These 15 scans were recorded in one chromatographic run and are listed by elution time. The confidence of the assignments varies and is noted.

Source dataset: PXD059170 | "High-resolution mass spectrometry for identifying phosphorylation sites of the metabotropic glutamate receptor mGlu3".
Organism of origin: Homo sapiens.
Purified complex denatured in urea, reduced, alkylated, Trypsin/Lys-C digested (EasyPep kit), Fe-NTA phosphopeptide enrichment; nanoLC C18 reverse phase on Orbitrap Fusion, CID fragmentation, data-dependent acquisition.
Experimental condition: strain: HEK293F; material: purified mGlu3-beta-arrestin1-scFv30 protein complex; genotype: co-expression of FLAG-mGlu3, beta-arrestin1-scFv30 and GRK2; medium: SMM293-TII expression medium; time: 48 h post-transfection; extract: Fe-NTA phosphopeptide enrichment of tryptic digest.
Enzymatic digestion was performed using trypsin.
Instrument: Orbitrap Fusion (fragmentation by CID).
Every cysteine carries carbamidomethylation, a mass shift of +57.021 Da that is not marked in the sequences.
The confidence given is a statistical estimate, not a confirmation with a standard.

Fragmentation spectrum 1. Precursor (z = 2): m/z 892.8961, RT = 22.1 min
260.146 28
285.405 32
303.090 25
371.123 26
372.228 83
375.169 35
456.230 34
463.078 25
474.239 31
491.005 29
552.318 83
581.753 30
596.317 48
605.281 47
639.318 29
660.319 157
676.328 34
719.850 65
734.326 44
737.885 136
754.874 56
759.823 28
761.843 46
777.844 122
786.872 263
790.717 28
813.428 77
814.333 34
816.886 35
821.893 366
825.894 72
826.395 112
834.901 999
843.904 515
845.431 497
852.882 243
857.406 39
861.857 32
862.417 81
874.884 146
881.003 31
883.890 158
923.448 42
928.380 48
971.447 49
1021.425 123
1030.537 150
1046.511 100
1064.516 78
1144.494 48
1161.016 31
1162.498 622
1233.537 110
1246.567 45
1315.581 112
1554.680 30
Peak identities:
372.228,y3
581.753,y10^2
605.281,b6-H2O
734.326,y13^2
777.844,y14^2
814.333,y7
843.904,precursor-H3PO4^2
857.406,b8
883.890,precursor-H2O^2
928.380,y8
971.447,b9
1064.516,y10-H3PO4
1144.494,y10-H2O
1162.498,y10
1233.537,y11
1246.567,b12
1315.581,b13-H3PO4
1554.680,y14
Candidates:
* VMSSFAPHNSSTS(+79.97)PQK, probable, 95%
Explained intensity: 34%
Cleavages seen: 8 of 15

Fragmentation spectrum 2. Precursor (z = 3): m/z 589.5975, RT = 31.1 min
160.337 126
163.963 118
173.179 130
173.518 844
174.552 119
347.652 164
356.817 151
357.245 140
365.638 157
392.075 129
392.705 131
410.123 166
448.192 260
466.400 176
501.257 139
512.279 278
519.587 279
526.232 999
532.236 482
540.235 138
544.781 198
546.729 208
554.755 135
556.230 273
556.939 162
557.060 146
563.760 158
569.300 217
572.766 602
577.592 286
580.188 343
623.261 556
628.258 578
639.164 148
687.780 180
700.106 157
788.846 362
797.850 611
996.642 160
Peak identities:
347.652,y6^2
448.192,y8^2
512.279,b5
532.236,y15^3
556.230,y10^2
556.939,precursor-H3PO4^3
569.300,b6
623.261,y5
628.258,y12^2
788.846,y15-H2O^2
797.850,y15^2
Candidates:
* ATPELGSSENSASS(+79.97)PPR, favoured, 70%
* ATPELGSSENSAS(+79.97)SPPR, outside chance, 20%
Localization is not certain.

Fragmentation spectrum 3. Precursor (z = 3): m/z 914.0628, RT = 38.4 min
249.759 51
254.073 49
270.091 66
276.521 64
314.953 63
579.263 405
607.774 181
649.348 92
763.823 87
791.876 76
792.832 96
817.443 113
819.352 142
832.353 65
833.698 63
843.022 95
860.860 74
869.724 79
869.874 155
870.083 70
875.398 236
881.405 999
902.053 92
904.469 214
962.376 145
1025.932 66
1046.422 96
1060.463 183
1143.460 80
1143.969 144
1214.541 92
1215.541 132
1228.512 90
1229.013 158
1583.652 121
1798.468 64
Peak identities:
579.263,y11^2
607.774,y12^2
649.348,b8
763.823,b17^2
791.876,b19-H3PO4^2
792.832,y16-H3PO4^2
817.443,b10
819.352,y7
843.022,y26^3
869.874,y18-H3PO4^2
881.405,precursor-H3PO4^3
904.469,b11
962.376,y19^2
1025.932,b23^2
1046.422,y21^2
1060.463,y10
1143.460,y23^2
1143.969,y23^2 13C
1214.541,y12
1215.541,y12 13C
1228.512,y25^2
1229.013,y25^2 13C
1583.652,b18
Candidates:
* AAAAGLGHPASPGGS(+79.97)EDGPPGSEEEDAAR, probable, 90%
Explained intensity: 79%
Cleavages seen: 11 of 28

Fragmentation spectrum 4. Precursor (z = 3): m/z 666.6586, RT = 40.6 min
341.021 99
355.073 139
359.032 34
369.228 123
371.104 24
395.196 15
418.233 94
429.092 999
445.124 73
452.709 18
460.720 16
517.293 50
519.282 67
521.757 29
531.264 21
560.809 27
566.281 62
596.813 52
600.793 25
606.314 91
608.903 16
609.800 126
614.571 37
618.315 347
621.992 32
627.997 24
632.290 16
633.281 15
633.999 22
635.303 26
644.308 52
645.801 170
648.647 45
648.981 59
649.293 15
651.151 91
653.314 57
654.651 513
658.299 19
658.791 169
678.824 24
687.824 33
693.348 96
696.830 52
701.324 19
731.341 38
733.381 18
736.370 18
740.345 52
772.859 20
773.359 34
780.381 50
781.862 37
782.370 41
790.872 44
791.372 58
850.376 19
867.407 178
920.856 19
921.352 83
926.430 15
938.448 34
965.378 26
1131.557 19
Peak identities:
395.196,b4-NH3
418.233,y4
460.720,y10-H2O^2
517.293,b11-H3PO4^2
519.282,y5
521.757,b10-H2O^2
560.809,b12-H3PO4^2
566.281,b11^2
600.793,b12-H2O^2
606.314,y6
609.800,b12^2
633.999,precursor-H3PO4^3
644.308,b13-H2O^2
653.314,b13^2
687.824,b14-H2O^2
693.348,y7
696.830,b14^2
731.341,b15-H2O^2
740.345,b15^2
780.381,y8
781.862,b16-H2O^2
782.370,b16-H2O^2 13C
790.872,b16^2
791.372,b16^2 13C
867.407,y9
926.430,b19^2
938.448,y10
1131.557,b11
Candidates:
* KDAPIS(+79.97)PASIASSSSTPSSK, uncertain, 50%
* KDAPISPAS(+79.97)IASSSSTPSSK, uncertain, 40%
Localization is not certain.

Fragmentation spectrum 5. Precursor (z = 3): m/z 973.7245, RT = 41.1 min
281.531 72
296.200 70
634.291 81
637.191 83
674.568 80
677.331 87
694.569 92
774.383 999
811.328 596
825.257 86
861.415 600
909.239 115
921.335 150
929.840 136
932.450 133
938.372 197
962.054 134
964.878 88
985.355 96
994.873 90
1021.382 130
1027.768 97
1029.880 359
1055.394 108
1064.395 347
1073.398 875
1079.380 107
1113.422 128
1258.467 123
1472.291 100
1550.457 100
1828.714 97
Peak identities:
677.331,y6
774.383,y7
861.415,y8
921.335,b16-NH3^2
929.840,b16^2
932.450,y9
985.355,b17-H2O^2
1029.880,b18^2
1064.395,b19-H2O^2
1073.398,b19^2
1258.467,b23^2
Candidates:
* HDYDDSSEEQSAEDSYEASPGSETQR, uncertain, 60%
* something else, uncertain, 40%

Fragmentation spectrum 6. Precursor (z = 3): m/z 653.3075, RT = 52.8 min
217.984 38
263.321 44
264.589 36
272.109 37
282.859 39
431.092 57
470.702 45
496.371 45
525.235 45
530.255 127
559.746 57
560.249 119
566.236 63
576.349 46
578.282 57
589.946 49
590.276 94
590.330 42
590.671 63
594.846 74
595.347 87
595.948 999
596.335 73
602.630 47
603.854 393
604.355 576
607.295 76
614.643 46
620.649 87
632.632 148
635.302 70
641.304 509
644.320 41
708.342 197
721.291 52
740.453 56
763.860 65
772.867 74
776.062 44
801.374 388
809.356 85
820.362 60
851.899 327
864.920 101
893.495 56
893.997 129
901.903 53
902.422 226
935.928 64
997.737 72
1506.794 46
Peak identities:
525.235,b6-H2O
530.255,y9^2
620.649,precursor-H3PO4^3
635.302,y11-H2O^2
644.320,y11^2
708.342,y13^2
763.860,y14-H2O^2
772.867,y14^2
801.374,y15^2
809.356,b16^2
851.899,y16^2
902.422,y17^2
Candidates:
* GPTTGEGALDLSDVHS(+79.97)PPK, probable, 85%
* GPTTGEGALDLS(+79.97)DVHSPPK, outside chance, 5%
Localization is not certain.
Explained intensity: 27%
Cleavages seen: 8 of 18

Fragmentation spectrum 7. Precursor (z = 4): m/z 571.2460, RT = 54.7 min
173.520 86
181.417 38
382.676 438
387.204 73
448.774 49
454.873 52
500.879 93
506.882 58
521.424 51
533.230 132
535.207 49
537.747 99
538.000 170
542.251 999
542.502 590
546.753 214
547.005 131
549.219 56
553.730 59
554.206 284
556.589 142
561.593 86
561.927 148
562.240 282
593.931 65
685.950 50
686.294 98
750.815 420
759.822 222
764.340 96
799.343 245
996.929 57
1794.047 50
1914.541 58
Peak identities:
382.676,y6^2
387.204,y3
506.882,b12^3
546.753,precursor-H3PO4^4
547.005,precursor-H3PO4^4 13C
554.206,y4
686.294,b11-H2O^2
750.815,b12-H2O^2
759.822,b12^2
764.340,y6
799.343,b13-H2O^2
996.929,b16^2
Candidates:
* EEDAPHREDYFEPIS(+79.97)PDR, uncertain, 60%
* something else, uncertain, 40%

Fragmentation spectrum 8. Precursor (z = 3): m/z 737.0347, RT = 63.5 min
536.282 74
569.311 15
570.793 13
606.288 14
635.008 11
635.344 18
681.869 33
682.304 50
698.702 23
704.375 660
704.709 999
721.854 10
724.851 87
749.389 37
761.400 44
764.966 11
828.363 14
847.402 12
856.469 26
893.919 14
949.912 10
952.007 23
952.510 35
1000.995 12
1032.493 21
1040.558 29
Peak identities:
536.282,y9^2
569.311,b12-H3PO4^2
570.793,y10-H3PO4^2
681.869,b14-H3PO4^2
704.375,precursor-H3PO4^3
704.709,precursor-H3PO4^3 13C
721.854,b14-H2O^2
724.851,y12^2
749.389,y6
761.400,b8
893.919,b17^2
952.007,y18-H3PO4^2
952.510,y18-H3PO4^2 13C
1000.995,y18^2
1040.558,b11-H3PO4
Candidates:
* AHPPVTSAPLS(+79.97)PPQPNDLYK, probable, 90%
Explained intensity: 91%
Cleavages seen: 5 of 19

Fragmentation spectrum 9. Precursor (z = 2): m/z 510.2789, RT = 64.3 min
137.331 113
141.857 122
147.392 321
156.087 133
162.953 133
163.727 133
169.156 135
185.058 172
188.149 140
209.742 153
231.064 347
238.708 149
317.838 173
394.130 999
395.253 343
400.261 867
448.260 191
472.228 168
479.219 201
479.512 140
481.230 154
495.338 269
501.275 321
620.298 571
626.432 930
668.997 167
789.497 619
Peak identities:
231.064,b2
394.130,b3
395.253,y7^2
400.261,y4
501.275,precursor-H2O^2
620.298,b5
626.432,y6
789.497,y7
Candidates:
* DDYLLPGVK, probable, 90%
Explained intensity: 61%
Cleavages seen: 3 of 8

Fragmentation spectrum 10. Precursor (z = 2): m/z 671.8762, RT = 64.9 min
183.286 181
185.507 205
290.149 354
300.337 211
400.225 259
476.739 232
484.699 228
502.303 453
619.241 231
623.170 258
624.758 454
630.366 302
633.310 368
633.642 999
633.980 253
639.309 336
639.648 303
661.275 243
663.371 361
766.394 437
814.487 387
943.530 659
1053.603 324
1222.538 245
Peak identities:
290.149,y2
400.225,b5
502.303,y4
630.366,y5
814.487,y7
943.530,y8
1053.603,b11
Candidates:
* ATAGVEALQLVDR, probable, 90%
Explained intensity: 33%
Cleavages seen: 5 of 12

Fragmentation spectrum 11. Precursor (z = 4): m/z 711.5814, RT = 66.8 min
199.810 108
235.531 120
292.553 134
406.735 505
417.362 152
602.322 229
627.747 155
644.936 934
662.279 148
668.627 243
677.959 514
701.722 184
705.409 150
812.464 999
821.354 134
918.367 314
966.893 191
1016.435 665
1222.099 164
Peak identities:
406.735,y8^2
602.322,y6
812.464,y8
918.367,b17^2
966.893,b18^2
1016.435,b19^2
Candidates:
* GPRT(+79.97)PPGPPPPDDDEDDPVPLPVSGDK, uncertain, 60%
* something else, uncertain, 40%

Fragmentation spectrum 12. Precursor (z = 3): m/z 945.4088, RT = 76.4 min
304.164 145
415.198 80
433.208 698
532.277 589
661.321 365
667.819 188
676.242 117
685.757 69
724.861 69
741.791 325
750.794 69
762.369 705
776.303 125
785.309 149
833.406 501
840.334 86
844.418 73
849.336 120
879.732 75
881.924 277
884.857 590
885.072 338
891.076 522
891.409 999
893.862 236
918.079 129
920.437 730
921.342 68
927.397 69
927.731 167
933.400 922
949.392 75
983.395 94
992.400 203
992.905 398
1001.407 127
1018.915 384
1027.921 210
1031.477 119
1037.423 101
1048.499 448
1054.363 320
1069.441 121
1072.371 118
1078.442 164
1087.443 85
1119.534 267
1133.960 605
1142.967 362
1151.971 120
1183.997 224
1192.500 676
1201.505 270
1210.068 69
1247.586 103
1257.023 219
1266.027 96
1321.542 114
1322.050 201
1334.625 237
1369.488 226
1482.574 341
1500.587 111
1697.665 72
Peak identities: no ion series assigned
Candidates: no reliable match

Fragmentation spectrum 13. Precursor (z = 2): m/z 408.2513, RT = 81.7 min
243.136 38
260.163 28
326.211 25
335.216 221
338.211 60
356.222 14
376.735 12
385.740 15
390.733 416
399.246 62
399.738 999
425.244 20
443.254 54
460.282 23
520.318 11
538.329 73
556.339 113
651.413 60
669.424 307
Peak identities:
243.136,b2
335.216,y6-NH3^2
338.211,b3-H2O
356.222,b3
399.246,precursor-H2O^2
399.738,precursor-NH3^2
443.254,y4-NH3
460.282,y4
556.339,y5-NH3
669.424,y6-NH3
Candidates:
* ELLLAEK, outside chance, 15%
* EILLAEK, outside chance, 15%
* ELILAEK, outside chance, 15%
* something else, uncertain, 55%
The sequence fits with Ile and with Leu.

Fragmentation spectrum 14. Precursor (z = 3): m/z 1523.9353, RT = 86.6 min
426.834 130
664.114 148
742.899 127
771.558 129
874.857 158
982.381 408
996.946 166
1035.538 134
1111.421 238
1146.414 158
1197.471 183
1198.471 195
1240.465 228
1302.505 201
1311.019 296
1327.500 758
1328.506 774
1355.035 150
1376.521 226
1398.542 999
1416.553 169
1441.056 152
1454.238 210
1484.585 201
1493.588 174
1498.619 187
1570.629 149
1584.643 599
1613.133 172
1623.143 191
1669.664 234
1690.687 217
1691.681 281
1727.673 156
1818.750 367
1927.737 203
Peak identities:
982.381,y8
1111.421,y9
1197.471,y21^2
1240.465,y10
1302.505,b22-NH3^2
1311.019,b22^2
1327.500,y11
1328.506,y11 13C
1376.521,y24^2
1398.542,y12
1484.585,b25-H2O^2
1493.588,b25^2
1584.643,y14
1613.133,b28-H2O^2
1690.687,b14
1691.681,b14 13C
1818.750,b15
Candidates:
* (-17.03)-QVNYNDGSQEDRDWQDDQSDNQSDYSVASEEGDEDFDER, probable, 90%
Explained intensity: 67%
Cleavages seen: 10 of 38

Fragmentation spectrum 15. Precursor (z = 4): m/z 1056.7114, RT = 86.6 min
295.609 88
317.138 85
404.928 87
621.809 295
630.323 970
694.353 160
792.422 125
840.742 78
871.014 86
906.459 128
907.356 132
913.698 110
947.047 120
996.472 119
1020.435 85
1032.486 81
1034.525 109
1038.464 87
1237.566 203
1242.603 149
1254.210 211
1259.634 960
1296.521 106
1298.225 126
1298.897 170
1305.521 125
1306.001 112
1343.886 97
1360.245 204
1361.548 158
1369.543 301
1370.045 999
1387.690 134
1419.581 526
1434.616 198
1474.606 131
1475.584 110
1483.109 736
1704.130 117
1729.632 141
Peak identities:
621.809,y10-NH3^2
630.323,y10^2
694.353,y11^2
792.422,y6
906.459,y7
1034.525,y8
1237.566,b11
1242.603,y10-NH3
1259.634,y10
1296.521,b23-NH3^2
1369.543,b24^2
1387.690,y11
1474.606,b26-NH3^2
1483.109,b26^2
Candidates:
* YGTELNQGDMKPPS(+79.97)YDSDEGNETEVQPQQNSQLMWK, outside chance, 20%
* YGTELNQGDMKPPSYDS(+79.97)DEGNETEVQPQQNSQLMWK, outside chance, 20%
* YGTELNQGDMKPPSY(+79.97)DSDEGNETEVQPQQNSQLMWK, outside chance, 15%
* YGTELNQGDMKPPSYDSDEGNET(+79.97)EVQPQQNSQLMWK, outside chance, 5%
* something else, uncertain, 40%
Localization is not certain.